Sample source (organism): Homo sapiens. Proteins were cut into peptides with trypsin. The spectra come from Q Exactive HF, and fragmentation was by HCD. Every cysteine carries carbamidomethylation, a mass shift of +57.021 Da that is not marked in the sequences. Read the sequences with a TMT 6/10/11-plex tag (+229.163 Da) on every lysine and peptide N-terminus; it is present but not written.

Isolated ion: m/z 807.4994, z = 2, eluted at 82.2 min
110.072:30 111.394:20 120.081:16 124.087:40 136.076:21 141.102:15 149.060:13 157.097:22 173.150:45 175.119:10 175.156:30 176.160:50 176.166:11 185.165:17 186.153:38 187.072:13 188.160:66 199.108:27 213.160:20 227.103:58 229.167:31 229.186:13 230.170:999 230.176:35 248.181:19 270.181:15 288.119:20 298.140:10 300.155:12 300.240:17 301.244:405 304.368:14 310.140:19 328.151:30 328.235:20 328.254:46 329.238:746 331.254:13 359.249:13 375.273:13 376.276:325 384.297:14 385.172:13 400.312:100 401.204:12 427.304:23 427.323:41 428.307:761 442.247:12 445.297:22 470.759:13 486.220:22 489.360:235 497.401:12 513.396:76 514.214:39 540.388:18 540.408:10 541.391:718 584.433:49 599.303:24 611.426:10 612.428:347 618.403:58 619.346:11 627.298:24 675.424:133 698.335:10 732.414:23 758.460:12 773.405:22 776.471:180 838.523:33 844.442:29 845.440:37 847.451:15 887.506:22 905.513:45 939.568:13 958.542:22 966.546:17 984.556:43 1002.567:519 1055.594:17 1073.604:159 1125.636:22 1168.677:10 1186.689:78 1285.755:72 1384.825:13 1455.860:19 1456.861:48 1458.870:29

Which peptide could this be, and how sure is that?
VVLAPETGELK
Match confidence: 0.99

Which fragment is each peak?
m/z 185.165: int(VL-CO)
m/z 187.072: int(GE)
m/z 199.108: int(PE-CO)
m/z 213.160: int(VL)
m/z 227.103: int(PE)
m/z 230.170: whole tag
m/z 288.119: int(ETG)
m/z 298.140: int(APE)
m/z 300.155: int(GEL)
m/z 301.244: a(1)
m/z 310.140: int(PET-H2O)
m/z 328.151: int(PET)
m/z 329.238: b(1)
m/z 359.249: y(1)-NH3
m/z 376.276: y(1)
m/z 385.172: int(PETG)
m/z 400.312: a(2)
m/z 401.204: int(TGEL)
m/z 428.307: b(2)
m/z 489.360: y(2)
m/z 513.396: a(3)
m/z 514.214: int(PETGE)
m/z 541.391: b(3)
m/z 584.433: a(4)
m/z 612.428: b(4)
m/z 618.403: y(3)
m/z 627.298: int(PETGEL)
m/z 675.424: y(4)
m/z 758.460: y(5)-H2O
m/z 776.471: y(5)
m/z 838.523: b(6)
m/z 887.506: y(6)-H2O
m/z 905.513: y(6)
m/z 939.568: b(7)
m/z 984.556: y(7)-H2O
m/z 1002.567: y(7)
m/z 1055.594: y(8)-H2O
m/z 1073.604: y(8)
m/z 1125.636: b(9)
m/z 1168.677: y(9)-H2O
m/z 1186.689: y(9)
m/z 1285.755: y(10)

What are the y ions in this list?
y1, y2, y3, y4, y5, y6, y7, y8, y9 and y10.